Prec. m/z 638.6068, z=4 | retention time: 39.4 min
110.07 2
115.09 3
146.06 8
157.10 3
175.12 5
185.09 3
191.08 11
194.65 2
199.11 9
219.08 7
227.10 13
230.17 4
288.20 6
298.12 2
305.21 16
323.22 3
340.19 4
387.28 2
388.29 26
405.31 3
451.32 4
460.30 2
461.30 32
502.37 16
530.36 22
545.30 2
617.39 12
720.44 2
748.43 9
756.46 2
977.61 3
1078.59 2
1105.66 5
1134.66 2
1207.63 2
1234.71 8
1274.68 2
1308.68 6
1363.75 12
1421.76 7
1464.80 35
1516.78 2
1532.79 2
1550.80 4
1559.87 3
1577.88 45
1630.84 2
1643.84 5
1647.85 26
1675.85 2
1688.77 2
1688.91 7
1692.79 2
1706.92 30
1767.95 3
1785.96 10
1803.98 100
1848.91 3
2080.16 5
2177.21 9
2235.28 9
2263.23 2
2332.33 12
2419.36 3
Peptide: MSPK[+304.2071]PELTEEQK[+304.2071]QEIR
Confidence: secure
Modified residues: a TMTpro tag on K4 and a TMTpro tag on K12 | Calculated mass: 2550.3973 Da | Precursor error: +0.3 ppm | Observed mass: 2550.398 Da | Order not fixed by the main ion series: M1-S2, P3-K4, Q13-E14
Marked peaks:
ion	m/z
y1	175.12
y2	288.20
y4	545.30
y5	977.61
y6	1105.66
y7	1234.71
y8	1363.75
y9	1464.80
y10	1577.88
y11	1706.92
y12	1803.98
b2	219.08
b4	748.43
y10-H2O	1559.87
y11-H2O	1688.91
y12-H2O	1785.96
b3-H2O	298.12
a2	191.08
a4	720.44
SP-CO internal	157.10
SP internal	185.09
PE-CO internal	199.11
PE internal	227.10
PEL internal	340.19
PK[+304.2071]-CO internal	502.37
PK[+304.2071] internal	530.36
SPK[+304.2071] internal	617.39
PK[+304.2071]PE internal	756.46
intact tag	305.21

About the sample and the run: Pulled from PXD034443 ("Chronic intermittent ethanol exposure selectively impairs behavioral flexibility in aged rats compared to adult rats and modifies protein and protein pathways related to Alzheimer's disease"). The material is from Rattus norvegicus. Sample details: material: hippocampus; time: young adult (8 weeks old at start); tmt mix: ethanol gavage and water gavage rats; fraction: 18. Proteins were cut into peptides with trypsin. Instrument used: Q Exactive HF.